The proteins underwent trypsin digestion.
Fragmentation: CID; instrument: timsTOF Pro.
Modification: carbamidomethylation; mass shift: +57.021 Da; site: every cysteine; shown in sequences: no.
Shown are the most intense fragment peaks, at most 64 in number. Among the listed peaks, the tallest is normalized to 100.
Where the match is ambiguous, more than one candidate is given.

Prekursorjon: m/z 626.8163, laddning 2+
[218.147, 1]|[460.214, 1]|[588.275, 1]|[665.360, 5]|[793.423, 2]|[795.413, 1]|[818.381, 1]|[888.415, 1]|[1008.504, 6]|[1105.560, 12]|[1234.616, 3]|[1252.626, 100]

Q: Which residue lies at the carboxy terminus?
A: Residue: lysine (K).

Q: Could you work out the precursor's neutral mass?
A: 1251.618 Da, obtained as 2 × (m/z − 1.00728).

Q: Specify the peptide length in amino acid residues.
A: 12 residues long.

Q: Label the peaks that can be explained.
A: 218.147 -> y2; 460.214 -> b4; 588.275 -> b5; 665.360 -> y7; 793.423 -> y8; 888.415 -> b9; 1008.504 -> y10; 1105.560 -> y11; 1252.626 -> parent

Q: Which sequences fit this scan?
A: FPSQQAASAFAK, probability 99%

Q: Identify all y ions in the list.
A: y2, y7, y8, y10 and y11.

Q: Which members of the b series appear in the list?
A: b4, b5 and b9.